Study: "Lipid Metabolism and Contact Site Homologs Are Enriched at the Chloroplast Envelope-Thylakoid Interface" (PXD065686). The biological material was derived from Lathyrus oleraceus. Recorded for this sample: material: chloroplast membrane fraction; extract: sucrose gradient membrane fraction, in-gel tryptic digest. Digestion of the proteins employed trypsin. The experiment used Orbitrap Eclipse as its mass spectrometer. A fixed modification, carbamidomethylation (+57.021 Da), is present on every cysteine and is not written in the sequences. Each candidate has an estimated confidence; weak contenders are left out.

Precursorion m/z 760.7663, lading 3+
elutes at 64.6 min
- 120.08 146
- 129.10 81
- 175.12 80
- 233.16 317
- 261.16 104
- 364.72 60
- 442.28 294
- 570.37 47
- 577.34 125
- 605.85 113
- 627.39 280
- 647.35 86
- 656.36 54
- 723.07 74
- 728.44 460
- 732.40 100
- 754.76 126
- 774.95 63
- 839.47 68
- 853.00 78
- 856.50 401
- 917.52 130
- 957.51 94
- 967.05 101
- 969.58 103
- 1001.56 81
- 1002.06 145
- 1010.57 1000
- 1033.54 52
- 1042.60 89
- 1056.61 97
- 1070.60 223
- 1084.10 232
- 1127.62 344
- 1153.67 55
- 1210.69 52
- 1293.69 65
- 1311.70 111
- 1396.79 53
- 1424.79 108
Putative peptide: LFSVERPAGLGPSLQTGKPAVR, probability 99%
Mass error: +0.9 ppm
Bonds covered: 17 of 21
Measured neutral mass: 2279.277 Da
Residues the ladder does not order: P7-G9, P19-V21
Explained peaks:
1010.57  y20 2+
728.44  y7
856.50  y8
1127.62  b11
233.16  a2
442.28  y4
627.39  y6
1084.10  y21 2+
1070.60  b10
120.08  imm F
1002.06  y20-NH3 2+
917.52  y18 2+
754.76  precursor-H2O 3+
577.34  y11 2+
605.85  y12 2+
1311.70  b13
1424.79  b14
261.16  b2
969.58  y9
967.05  y19 2+
732.40  b6
1056.61  y10
957.51  b9
1042.60  a10
647.35  b13-H2O 2+
1001.56  y20-H2O 2+
175.12  y1
853.00  y17 2+
723.07  y21 3+
839.47  y8-NH3
1293.69  b13-H2O
774.95  y16 2+
364.72  y7 2+
1153.67  y11
656.36  b13 2+
1396.79  a14
1210.69  y12
570.37  y5